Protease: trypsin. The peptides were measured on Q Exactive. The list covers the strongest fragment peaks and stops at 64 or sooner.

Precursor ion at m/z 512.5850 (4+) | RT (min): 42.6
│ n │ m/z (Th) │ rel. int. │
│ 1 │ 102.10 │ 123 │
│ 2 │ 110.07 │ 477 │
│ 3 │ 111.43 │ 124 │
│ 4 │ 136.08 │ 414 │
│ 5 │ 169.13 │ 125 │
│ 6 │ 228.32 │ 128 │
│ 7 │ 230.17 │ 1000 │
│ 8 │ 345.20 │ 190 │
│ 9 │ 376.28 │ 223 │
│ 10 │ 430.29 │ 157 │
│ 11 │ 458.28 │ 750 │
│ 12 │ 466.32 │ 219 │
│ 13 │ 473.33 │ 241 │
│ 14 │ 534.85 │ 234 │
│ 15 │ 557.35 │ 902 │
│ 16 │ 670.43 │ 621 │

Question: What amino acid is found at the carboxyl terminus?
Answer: Residue: lysine (K).

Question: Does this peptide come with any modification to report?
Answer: Yes, list a TMT 6/10/11-plex tag on the N-terminus, a TMT 6/10/11-plex tag on K10 and a TMT 6/10/11-plex tag on K12.

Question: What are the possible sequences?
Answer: (tmt)-DLVLIPVHTK(tmt)PK(tmt)
Match probability: 99%

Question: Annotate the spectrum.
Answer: 376.28: y1 | 473.33: y2 | 466.32: y4^2 | 534.85: y5^2 | 345.20: b1 | 458.28: b2 | 557.35: b3 | 670.43: b4 | 430.29: a2 | 110.07: Imm-H | 230.17: tag ion

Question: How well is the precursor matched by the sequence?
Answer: The calculated value is m/z 512.5866, and the resulting error is -3.2 ppm.